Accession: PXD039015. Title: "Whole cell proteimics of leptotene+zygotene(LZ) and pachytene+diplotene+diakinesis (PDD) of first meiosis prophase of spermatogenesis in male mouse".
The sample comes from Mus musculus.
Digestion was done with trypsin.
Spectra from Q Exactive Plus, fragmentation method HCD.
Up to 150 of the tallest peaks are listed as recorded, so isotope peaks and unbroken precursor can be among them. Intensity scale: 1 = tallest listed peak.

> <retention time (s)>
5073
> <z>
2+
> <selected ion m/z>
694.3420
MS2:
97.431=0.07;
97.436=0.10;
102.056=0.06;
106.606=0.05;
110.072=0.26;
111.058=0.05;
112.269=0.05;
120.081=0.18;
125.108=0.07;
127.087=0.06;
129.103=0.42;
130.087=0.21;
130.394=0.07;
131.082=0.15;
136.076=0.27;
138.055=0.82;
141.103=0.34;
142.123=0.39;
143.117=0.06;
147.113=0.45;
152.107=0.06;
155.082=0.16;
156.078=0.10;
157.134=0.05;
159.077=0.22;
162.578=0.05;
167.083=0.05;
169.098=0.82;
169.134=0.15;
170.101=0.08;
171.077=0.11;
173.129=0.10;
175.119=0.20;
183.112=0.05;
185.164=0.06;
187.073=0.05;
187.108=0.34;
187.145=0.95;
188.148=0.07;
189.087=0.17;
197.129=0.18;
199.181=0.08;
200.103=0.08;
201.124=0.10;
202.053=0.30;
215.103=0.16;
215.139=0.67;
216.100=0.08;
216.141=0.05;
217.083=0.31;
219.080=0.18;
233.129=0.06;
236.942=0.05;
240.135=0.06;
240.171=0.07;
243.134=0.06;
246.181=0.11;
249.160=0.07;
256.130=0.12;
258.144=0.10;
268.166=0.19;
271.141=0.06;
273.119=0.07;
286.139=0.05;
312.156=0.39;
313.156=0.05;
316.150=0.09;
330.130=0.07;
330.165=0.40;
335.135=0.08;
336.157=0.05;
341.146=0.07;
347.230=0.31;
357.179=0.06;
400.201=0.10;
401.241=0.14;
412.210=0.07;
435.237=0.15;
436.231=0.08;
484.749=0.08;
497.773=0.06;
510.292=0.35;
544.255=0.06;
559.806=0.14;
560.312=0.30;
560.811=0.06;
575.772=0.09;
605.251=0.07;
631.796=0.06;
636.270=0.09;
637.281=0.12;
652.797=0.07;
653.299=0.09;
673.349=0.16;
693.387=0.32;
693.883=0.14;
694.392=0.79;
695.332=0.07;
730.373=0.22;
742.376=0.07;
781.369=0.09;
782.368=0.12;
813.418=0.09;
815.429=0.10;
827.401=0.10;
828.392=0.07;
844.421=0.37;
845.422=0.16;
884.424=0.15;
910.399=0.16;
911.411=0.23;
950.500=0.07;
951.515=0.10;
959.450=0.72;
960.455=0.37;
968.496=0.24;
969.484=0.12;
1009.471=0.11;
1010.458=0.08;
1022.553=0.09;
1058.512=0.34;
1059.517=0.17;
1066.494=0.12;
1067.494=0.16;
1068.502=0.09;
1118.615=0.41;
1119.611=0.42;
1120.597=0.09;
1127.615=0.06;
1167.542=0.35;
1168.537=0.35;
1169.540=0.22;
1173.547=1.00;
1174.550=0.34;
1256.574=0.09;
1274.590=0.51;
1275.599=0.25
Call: ITDVDNGYYTVK - 0.99
Mods: none
Chemical formula: C62H94N14O22
Calculated monoisotopic mass: 1386.6667 Da
Share of listed intensity explained: 40%
Cleavages seen: 11 of 11
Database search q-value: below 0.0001
Protein match: Zinc finger CCCH-type with G patch domain-containing protein (Zgpat, Q8VDM1)
Residues: 237-248
Residues whose order the peaks leave open: none
Fragment matches: 147.113: y1+, 246.181: y2+, 347.230: y3+, 510.292: y4+, 673.349: y5+, 730.373: y6+, 844.421: y7+, 959.450: y8+, 1058.512: y9+, 1173.547: y10+, 1274.590: y11+, 215.139: b2+, 330.165: b3+, 544.255: b5+, 129.103: y1-H2O+, 130.087: y1-NH3+, 357.179: y6-NH3++, 827.401: y7-NH3+, 1256.574: y11-H2O+, 197.129: b2-H2O+, 312.156: b3-H2O+, 187.145: a2+, 316.150: int(TDV), 330.130: int(DVD), 335.135: int(NGY), 136.076: Imm-Y, 188.148: a2+ M+1, 216.141: b2+ M+1, 313.156: b3-H2O+ M+1, 845.422: y7+ M+1, 960.455: y8+ M+1, 1059.517: y9+ M+1, 1174.550: y10+ M+1, 1275.599: y11+ M+1